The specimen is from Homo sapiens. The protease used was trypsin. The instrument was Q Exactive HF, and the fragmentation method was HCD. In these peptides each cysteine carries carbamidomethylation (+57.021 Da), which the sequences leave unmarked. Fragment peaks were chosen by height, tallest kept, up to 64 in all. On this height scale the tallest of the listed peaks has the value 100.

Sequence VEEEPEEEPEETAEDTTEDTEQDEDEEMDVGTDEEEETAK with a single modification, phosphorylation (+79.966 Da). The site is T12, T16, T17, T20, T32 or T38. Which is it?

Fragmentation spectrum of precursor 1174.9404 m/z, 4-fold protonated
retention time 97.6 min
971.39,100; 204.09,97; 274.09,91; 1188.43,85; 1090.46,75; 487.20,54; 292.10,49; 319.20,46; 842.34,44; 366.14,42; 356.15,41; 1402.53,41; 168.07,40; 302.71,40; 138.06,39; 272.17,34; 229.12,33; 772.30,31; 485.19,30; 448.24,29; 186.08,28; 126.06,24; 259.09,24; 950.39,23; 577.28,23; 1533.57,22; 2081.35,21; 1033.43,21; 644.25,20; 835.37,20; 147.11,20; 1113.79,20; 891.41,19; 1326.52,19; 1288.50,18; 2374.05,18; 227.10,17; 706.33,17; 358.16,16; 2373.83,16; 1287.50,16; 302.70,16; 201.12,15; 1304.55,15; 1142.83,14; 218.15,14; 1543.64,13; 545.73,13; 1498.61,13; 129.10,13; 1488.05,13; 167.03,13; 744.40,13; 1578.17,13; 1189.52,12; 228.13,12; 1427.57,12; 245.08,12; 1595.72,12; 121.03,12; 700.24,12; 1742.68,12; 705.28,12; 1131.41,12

VEEEPEEEPEETAEDTTEDTEQDEDEEMDVGT[+79.9663]DEEEETAK, with T32 as the site. The modification must be on T32, not on T38, to fit y(3) at 319.20, y(4) at 448.24 and y(8) at 950.39. When tested against y(10) at 1188.43, y(12) at 1402.53 and y(13) at 1533.57, the placement at T32 holds and the placement at T20 does not. y(10) at 1188.43, y(12) at 1402.53 and y(13) at 1533.57: consistent with T32, not with T17.

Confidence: 99%
Peaks accounted for: 129.10 [y(1)-H2O], 147.11 [y(1)], 201.12 [a(2)], 218.15 [y(2)], 227.10 [int EP], 229.12 [b(2)], 245.08 [int ED], 259.09 [int EE], 319.20 [y(3)], 356.15 [int EEP], 358.16 [b(3)], 448.24 [y(4)], 485.19 [int EEEP], 487.20 [b(4)], 545.73 [y(10)-H3PO4++], 577.28 [y(5)], 644.25 [y(11)++], 706.33 [y(6)], 835.37 [y(7)], 842.34 [b(7)], 950.39 [y(8)], 971.39 [b(8)], 1033.43 [y(9)-H3PO4], 1090.46 [y(10)-H3PO4], 1131.41 [y(9)], 1188.43 [y(10)], 1189.52 [y(11)-H3PO4], 1287.50 [y(11)], 1288.50 [y(11) 13C], 1304.55 [y(12)-H3PO4], 1326.52 [b(11)], 1402.53 [y(12)], 1427.57 [b(12)], 1498.61 [b(13)], 1533.57 [y(13)], 1742.68 [b(15)]